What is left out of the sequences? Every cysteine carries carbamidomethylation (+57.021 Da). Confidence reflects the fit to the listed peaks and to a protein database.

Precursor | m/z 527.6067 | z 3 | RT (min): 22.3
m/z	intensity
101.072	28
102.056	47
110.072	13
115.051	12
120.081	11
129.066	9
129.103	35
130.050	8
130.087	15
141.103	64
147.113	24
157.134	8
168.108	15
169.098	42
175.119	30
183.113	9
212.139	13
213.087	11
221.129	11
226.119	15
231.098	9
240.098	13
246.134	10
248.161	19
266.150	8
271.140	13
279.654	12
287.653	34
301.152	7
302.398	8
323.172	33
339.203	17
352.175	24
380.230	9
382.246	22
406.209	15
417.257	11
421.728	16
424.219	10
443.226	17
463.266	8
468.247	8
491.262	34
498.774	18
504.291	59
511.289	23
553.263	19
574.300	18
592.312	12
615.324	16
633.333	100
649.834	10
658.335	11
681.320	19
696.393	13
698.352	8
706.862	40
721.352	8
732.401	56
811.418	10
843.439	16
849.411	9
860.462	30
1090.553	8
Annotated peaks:
175.119 → y1
417.257 → y2
504.291 → y3
633.333 → y4
732.401 → y5
860.462 → y6
1090.553 → y8
658.335 → y10++
706.862 → y11++
169.098 → b2
266.150 → b3
491.262 → b5
592.312 → b6
721.352 → b7
849.411 → b8
615.324 → y4-H2O
843.439 → y6-NH3
421.728 → y6-H2O++
698.352 → y11-NH3++
574.300 → b6-H2O
141.103 → a2
463.266 → a5
213.087 → internal-TE-H2O
226.119 → internal-PQ
231.098 → internal-TE
323.172 → internal-PPQ
424.219 → internal-PPQT
553.263 → internal-PPQTE
681.320 → internal-PPQTEQ
101.072 → immonium Q
102.056 → immonium E
Proposed peptide: PAPPQTEQVESK(gg)R, very strong, 99%
Formula: C66H109N21O24
Theoretical neutral mass: 1579.7954 Da
Precursor error: +1.8 ppm
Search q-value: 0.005
Protein: WD repeat-containing protein 43 (WDR43, Q15061)
Protein positions: 417-429
Precursor neutral mass: 1579.798 Da

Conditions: The sample derives from Homo sapiens. Sample conditions: strain: U2OS; material: cells; treatment: MG132 (proteasome inhibitor); dose: 10 µM; time: 4 h; medium: DMEM with 10% fetal bovine serum; extract: diGly (K-ε-GG) antibody enrichment; fraction: pool P1. Digested with trypsin. Acquired on Q Exactive with HCD.